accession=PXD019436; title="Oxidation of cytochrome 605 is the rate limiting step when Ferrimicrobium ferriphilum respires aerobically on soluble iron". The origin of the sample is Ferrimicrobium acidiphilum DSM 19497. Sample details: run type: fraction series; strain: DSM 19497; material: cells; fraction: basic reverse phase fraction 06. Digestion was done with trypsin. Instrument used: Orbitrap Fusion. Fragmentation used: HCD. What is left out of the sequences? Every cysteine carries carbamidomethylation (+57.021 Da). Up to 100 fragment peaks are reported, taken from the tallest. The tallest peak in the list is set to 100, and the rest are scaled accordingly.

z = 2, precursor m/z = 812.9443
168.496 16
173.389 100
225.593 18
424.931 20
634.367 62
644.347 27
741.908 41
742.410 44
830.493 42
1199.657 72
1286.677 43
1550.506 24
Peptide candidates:
- AAPVSPSGQPVPPPPAR: 90%
Mods: none; Molecular formula: C73H117N21O21; Theoretical neutral mass: 1623.8733 Da; Error: +0.5 ppm; Share of listed intensity explained: 60%; Bonds covered: 5 of 16; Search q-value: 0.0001; Protein's organism: Ferrimicrobium acidiphilum; Order taken from the database: P3-V4, P6-Q9, P10-V11, P12-R17
Peak annotations: 634.367 is y6+, 830.493 is y8+, 1199.657 is y12+, 1286.677 is y13+, 741.908 is y15++, 742.410 is y15++ 13C